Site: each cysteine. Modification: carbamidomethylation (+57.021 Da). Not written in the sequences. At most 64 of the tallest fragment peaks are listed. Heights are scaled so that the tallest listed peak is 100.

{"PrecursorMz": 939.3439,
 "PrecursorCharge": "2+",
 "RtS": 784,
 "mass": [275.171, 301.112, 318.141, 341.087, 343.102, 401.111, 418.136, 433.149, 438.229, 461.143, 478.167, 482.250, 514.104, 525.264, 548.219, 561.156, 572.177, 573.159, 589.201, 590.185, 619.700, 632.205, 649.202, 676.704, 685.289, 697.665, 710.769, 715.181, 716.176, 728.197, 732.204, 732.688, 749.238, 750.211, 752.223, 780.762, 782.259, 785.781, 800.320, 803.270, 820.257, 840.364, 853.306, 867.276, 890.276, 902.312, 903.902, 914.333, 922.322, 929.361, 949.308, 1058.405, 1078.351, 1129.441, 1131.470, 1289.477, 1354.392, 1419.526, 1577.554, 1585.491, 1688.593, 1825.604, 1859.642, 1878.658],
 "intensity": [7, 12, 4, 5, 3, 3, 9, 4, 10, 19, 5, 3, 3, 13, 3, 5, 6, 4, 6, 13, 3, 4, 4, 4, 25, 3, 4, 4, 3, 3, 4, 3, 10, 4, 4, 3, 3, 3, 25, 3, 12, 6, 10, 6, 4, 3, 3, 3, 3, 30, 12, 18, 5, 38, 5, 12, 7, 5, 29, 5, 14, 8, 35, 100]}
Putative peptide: GDQCQCAEEDCSYQK (confidence 0.99)
Theoretical neutral mass: 1876.6662 Da
Precursor error: +3.7 ppm
Cleavages seen: 12 of 14
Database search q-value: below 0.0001
Protein match: Complement C3-like (LOC113097363, A0A6P6PBH0)
Location: 1489-1503
Residues whose order the peaks leave open: G1-D2, Q14-K15
Annotated peaks: 275.17: y2, 438.23: y3, 525.26: y4, 685.29: y5, 800.32: y6, 929.36: y7, 1058.41: y8, 1129.44: y9, 1289.48: y10, 1577.55: y12, 853.31: y13^2, 301.11: b3, 461.14: b4, 589.20: b5, 749.24: b6, 820.26: b7, 949.31: b8, 1078.35: b9, 780.76: y12-17^2, 1688.59: y13-17, 902.31: y14-17^2, 572.18: b5-17, 732.20: b6-17, 1585.49: b13-18, 433.15: a4

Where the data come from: Protease used: trypsin. The mass spectrometer was timsTOF Pro.